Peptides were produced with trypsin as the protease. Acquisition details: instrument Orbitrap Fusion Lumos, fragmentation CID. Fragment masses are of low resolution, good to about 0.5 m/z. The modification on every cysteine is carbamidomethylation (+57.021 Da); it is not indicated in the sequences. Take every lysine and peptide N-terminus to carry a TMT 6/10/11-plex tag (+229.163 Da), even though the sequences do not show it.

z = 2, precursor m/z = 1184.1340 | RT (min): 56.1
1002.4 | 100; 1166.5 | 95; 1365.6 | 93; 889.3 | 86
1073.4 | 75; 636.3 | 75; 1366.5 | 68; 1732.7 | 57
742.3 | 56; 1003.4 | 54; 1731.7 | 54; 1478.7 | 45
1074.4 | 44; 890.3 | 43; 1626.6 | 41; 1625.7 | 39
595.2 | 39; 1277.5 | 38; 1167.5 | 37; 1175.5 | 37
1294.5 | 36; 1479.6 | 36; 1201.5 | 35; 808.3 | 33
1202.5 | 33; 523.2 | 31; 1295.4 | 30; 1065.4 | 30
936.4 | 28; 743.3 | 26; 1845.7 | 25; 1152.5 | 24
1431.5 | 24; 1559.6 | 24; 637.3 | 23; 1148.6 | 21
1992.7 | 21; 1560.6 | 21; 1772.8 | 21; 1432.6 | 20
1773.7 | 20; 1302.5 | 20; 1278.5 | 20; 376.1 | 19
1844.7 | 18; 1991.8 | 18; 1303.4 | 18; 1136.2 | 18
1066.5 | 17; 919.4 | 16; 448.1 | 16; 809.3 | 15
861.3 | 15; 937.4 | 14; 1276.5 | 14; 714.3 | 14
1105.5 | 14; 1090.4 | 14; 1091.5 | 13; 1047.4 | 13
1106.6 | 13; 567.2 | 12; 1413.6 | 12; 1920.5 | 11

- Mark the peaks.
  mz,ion
376.1,y1
523.2,y2
636.3,y3
808.3,y5
936.4,y6
1065.4,y7
1166.5,y8
1294.5,y9
1365.6,y10
1478.7,y11
1625.7,y12
1772.8,y13
448.1,b2
595.2,b3
742.3,b4
889.3,b5
1002.4,b6
1073.4,b7
1201.5,b8
1302.5,b9
1431.5,b10
1559.6,b11
1731.7,b13
1844.7,b14
1991.8,b15
919.4,y6-NH3
1047.4,y7-H2O
1276.5,y9-H2O
1413.6,b10-H2O
567.2,a3
714.3,a4
861.3,a5
637.3,y3 iso1
743.3,b4 iso1
809.3,y5 iso1
890.3,b5 iso1
937.4,y6 iso1
1003.4,b6 iso1
1066.5,y7 iso1
1074.4,b7 iso1
1167.5,y8 iso1
1202.5,b8 iso1
1295.4,y9 iso1
1303.4,b9 iso1
1366.5,y10 iso1
1432.6,b10 iso1
1479.6,y11 iso1
1560.6,b11 iso1
1626.6,y12 iso1
1732.7,b13 iso1
1773.7,y13 iso1
1845.7,b14 iso1
1992.7,b15 iso1

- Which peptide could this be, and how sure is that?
  SMFFFLAQTEQGDIFK 0.99